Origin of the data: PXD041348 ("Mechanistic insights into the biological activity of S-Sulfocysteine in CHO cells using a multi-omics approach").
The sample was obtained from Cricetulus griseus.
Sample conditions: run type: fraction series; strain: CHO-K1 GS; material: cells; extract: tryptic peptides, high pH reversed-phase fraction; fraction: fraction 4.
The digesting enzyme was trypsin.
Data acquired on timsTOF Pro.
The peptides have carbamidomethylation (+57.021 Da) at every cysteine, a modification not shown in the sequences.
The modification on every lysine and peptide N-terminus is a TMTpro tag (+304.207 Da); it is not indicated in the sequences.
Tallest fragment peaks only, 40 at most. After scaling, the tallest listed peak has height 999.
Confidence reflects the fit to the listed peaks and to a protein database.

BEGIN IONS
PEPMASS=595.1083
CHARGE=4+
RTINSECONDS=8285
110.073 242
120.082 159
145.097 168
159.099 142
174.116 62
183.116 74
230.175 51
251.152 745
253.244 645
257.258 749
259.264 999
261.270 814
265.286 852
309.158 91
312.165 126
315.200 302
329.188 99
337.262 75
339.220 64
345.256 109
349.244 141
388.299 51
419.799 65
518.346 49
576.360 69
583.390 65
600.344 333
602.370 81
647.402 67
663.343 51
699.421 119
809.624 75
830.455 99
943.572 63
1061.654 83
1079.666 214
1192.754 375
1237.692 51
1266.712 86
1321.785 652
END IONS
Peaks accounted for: 329.188 y3, 600.344 y6, 699.421 y7, 830.455 y8, 1079.666 b5, 1192.754 b6, 1321.785 b7, 312.165 y3-NH3, 1061.654 b5-H2O
Sequence: KTPSGLELLMVTAVPGR
Match confidence: 0.90
Competing matches: none
Modified residues: only the fixed ones; Formula: C94[13C]14H187N23[15N]4O29S; Theoretical neutral mass: 2376.4060 Da; Error: -0.8 ppm; Share of listed intensity explained: 22%; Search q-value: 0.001; Protein's organism: Cricetulus griseus; Order not fixed by the main ion series: K1-G5, T12-V14, P15-R17